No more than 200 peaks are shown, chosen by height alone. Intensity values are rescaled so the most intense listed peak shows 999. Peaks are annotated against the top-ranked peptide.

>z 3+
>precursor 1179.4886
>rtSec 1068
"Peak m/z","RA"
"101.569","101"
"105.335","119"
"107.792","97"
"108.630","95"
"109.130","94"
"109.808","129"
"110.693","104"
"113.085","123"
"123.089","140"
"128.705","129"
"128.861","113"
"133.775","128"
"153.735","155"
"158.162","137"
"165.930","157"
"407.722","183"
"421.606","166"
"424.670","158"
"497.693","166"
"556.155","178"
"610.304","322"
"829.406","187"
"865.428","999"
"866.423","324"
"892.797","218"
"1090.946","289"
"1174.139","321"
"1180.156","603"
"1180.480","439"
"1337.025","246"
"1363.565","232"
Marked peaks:
865.428,y9
610.304,y6
1090.946,y22^2
1363.565,y27^2
Peptide matches: {"TC[+57.0215]QLNGHWSGSQPHC[+57.0215]SGDATGTC[+57.0215]GDPGTPGHGSR": "60%", "something else": "40%"}

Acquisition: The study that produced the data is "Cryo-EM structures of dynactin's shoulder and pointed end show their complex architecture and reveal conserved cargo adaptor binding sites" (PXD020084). Taxonomy: Homo sapiens. Sample conditions: run type: fraction series; material: purified dynactin complex from brain; treatment: BS3 crosslinking; dose: 1.5 mM BS3; time: 2 hours crosslinking at 4 °C; extract: peptide size exclusion crosslink enrichment; fraction: SEC fraction 10. Digestion enzyme: trypsin. Run on Orbitrap Fusion Lumos.